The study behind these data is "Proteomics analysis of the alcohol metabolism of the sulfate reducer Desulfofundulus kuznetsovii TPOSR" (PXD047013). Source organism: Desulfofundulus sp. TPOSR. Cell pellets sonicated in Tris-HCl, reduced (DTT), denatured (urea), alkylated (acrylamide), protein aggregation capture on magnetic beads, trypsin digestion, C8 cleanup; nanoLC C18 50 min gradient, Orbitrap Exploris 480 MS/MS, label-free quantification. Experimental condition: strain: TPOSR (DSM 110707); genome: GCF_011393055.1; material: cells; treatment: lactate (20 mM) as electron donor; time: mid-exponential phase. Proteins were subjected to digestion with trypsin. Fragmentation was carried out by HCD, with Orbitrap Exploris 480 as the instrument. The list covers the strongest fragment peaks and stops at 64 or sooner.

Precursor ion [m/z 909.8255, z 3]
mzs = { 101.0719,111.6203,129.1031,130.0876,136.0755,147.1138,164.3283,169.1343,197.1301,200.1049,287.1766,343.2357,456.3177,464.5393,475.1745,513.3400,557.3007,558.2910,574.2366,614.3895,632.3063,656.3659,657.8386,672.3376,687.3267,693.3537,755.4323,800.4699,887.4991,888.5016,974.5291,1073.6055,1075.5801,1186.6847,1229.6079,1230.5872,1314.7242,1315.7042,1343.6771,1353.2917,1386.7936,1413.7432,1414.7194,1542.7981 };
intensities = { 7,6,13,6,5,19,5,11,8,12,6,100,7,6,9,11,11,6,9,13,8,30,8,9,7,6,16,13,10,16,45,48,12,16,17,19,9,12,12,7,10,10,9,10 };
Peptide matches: {"GKEELVVTEEDIAQIVSSWTGIPVK": 0.99}
Chemical formula: C122H199N29O41
Precursor mass error: +6.2 ppm
Bonds covered: 15 of 24
From protein: ATP-dependent Clp protease ATP-binding subunit ClpC (SAMN02745219_02750, A0A1M6JZ95)
Position in protein: 470-494
Order not shown by the fragments: G1-L5, T8-D11, I12-A13, P23-V24
Fragment ions: 101.0719: imm. Q, 129.1031: y(1)-18, 130.0876: y(1)-17, 147.1138: y(1), 169.1343: int(PV-28), 197.1301: int(PV), 200.1049: int(AQ), 287.1766: a(3), 343.2357: y(3), 456.3177: y(4), 513.3400: y(5), 557.3007: b(5), 614.3895: y(6), 656.3659: b(6), 755.4323: b(7), 800.4699: y(7), 887.4991: y(8), 974.5291: y(9), 1073.6055: y(10), 1186.6847: y(11), 1229.6079: b(11), 1314.7242: y(12)